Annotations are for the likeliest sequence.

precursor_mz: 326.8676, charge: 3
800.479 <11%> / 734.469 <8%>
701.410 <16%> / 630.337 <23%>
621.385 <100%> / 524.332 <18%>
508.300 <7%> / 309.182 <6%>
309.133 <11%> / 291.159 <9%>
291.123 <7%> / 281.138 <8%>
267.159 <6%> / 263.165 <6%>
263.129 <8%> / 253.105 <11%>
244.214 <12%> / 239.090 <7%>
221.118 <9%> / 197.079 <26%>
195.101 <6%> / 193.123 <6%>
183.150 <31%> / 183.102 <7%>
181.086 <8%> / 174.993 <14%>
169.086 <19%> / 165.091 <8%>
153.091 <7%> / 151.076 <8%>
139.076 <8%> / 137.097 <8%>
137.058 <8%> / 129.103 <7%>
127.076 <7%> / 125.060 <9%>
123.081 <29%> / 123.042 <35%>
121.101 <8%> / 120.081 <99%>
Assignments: 621.385 is y_5, 120.081 is immonium F, 524.332 is y_4, 734.469 is y_6
Ranking:
1. FPLPHRVL - 90%
Mods: none; Chemical formula: C48H75N13O9; Precursor error: -0.1 ppm; Explained intensity: 35%; Source protein: Large ribosomal subunit protein eL20 (RPL18A, Q02543); Measured neutral mass: 977.581 Da

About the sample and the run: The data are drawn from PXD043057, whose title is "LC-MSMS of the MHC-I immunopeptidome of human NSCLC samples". Organism(s): Homo sapiens. Sample conditions: material: lung tumor tissue; clinical group: non-small cell lung carcinoma; extract: MHC class I immunoprecipitation (W6/32), eluted peptides. A protease was not used on the sample before the peptides were measured. Instrument | orbitrap.